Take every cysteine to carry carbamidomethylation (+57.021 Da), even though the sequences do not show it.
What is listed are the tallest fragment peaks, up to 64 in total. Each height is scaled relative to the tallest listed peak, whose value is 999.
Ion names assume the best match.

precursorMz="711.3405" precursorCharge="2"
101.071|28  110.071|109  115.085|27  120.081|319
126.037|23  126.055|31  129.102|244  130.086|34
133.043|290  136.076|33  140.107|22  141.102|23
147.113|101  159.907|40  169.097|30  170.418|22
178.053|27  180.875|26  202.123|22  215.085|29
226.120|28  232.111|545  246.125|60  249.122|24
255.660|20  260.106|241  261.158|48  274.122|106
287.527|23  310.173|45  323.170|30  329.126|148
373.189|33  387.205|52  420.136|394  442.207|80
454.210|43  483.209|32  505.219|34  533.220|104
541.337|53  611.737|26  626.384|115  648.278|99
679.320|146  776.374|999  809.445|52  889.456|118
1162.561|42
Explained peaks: 776.37 (y6), 232.11 (a2), 420.14 (b3), 120.08 (immonium F), 133.04 (a1), 129.10 (y1-18), 260.11 (b2), 679.32 (y5), 889.46 (y7), 274.12 (internal-CL), 533.22 (b4), 147.11 (y1), 246.13 (internal-CL-28), 387.21 (internal-CLL), 454.21 (y3), 1162.56 (y9), 130.09 (y1-17), 373.19 (internal-VCL), 323.17 (internal-PPQ), 101.07 (immonium Q), 226.12 (internal-PQ)
Assignment: CVCLLPPQCFK [0.99]
Mods: only the fixed ones | Calculated mass: 1420.6665 Da | Error: -0.1 ppm | Backbone bonds with an ion: 7 of 10 | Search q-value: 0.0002 | Protein: Complement component C6 (C6, P13671) | Species: Homo sapiens | Residues the ladder does not order: C1-V2, P7-Q8, C9-F10

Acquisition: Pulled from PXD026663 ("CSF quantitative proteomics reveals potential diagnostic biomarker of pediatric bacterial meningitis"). The biological source of the sample is Homo sapiens. Label-free proteomics of cerebrospinal fluid from children with bacterial meningitis, viral meningitis and non-infected hospital controls. The aim is to find proteins that distinguish bacterial meningitis from the other groups as diagnostic biomarkers. Conditions of this sample: material: cerebrospinal fluid. The enzyme used for digestion was trypsin. MS used: Q Exactive. These are deconvoluted peaks, so an ion of higher charge, the precursor included, can appear at its 1+ m/z.